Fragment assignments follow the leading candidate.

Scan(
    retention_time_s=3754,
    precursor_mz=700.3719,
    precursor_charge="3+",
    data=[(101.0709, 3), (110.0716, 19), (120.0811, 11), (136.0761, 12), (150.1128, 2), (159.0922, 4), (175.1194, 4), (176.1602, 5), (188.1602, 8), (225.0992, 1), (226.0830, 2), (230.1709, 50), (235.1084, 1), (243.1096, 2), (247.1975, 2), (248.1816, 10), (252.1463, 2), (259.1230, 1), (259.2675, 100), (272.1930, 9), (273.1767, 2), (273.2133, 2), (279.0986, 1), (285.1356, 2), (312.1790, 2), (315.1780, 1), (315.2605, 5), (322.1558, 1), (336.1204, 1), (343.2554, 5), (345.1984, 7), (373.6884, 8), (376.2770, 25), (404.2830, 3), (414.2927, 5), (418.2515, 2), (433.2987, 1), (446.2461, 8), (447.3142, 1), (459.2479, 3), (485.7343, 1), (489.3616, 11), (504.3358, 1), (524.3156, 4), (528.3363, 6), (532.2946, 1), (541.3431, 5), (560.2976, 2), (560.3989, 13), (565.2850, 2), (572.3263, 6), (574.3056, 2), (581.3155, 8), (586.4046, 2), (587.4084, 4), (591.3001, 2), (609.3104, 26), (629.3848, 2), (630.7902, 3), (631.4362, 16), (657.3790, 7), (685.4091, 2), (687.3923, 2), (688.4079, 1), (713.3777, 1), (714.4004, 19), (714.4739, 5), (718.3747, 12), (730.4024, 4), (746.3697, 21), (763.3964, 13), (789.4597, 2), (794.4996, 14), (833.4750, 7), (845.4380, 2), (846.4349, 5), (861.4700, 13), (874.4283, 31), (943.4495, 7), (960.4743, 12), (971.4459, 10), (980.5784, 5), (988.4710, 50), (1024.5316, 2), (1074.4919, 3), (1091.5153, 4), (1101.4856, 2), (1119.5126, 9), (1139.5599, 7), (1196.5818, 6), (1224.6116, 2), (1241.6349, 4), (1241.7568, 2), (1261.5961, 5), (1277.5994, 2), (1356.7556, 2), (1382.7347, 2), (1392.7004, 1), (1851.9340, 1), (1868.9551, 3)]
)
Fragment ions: 376.28: y1+ | 489.36: y2+ | 560.40: y3+ | 631.44: y4+ | 794.50: y5+ | 980.58: y6+ | 345.20: b1+ | 446.25: b2+ | 609.31: b3+ | 746.37: b4+ | 373.69: b4++ | 874.43: b5+ | 988.47: b6+ | 1119.51: b7+ | 272.19: y3-NH3++ | 591.30: b3-H2O+ | 971.45: b6-NH3+ | 485.73: b6-H2O++ | 418.25: a2+ | 581.32: a3+ | 718.37: a4+ | 846.43: a5+ | 960.47: a6+ | 1091.52: a7+ | 235.11: internal-YA | 243.11: internal-QN | 101.07: imm. Q | 110.07: imm. H | 136.08: imm. Y | 159.09: imm. W | 230.17: tag ion
Best match: [+229.1629]-DTYHQNMWYAAIK[+229.1629] - 0.90
Chemical formula: C91[13C]8H145N21[15N]2O25S
Error: +10.8 ppm
Bonds covered: 12 of 12
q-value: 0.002
Protein match: Uncharacterized protein YjqC (yjqC, O34423)
Position in protein: 180-192
Protein's organism: Bacillus subtilis
Neutral mass: 2098.094 Da

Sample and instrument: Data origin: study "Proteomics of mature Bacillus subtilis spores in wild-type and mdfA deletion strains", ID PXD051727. The sample was sourced from Bacillus subtilis PY79. Conditions of this sample: strain: PY79; material: mature spores; extract: high pH reversed-phase peptide fraction; fraction: 5. The enzyme used for digestion was trypsin. Instrument for these spectra: Orbitrap Fusion.